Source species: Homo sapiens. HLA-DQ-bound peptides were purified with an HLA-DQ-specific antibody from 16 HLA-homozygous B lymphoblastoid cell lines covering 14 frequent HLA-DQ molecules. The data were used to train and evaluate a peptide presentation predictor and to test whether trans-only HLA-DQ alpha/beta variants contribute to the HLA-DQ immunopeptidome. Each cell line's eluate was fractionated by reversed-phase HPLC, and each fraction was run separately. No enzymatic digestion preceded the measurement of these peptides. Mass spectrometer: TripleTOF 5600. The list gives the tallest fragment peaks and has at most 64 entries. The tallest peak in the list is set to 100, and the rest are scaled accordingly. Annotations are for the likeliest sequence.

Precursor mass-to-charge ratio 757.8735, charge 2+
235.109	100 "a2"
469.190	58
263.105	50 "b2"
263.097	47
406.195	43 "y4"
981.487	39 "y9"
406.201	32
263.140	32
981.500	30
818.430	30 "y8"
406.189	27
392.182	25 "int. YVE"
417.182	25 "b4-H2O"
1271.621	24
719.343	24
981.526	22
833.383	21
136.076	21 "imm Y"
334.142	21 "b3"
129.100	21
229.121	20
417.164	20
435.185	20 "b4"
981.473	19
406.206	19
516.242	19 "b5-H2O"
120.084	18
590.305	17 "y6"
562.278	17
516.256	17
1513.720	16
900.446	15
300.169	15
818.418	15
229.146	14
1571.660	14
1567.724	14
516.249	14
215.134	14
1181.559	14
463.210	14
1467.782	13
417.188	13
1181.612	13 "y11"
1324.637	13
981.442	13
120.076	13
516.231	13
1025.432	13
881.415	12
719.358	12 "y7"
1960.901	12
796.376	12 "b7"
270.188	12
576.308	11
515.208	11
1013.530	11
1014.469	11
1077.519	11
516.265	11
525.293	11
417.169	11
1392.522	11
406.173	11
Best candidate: DFATVYVEAIKDSG, probability 99%
Modifications: none
Bonds covered: 8 of 13
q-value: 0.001
From protein: Apolipoprotein A-I (APOA1, P15497)
Protein positions: 36-49
Organism: Bos taurus
Neutral mass: 1513.732 Da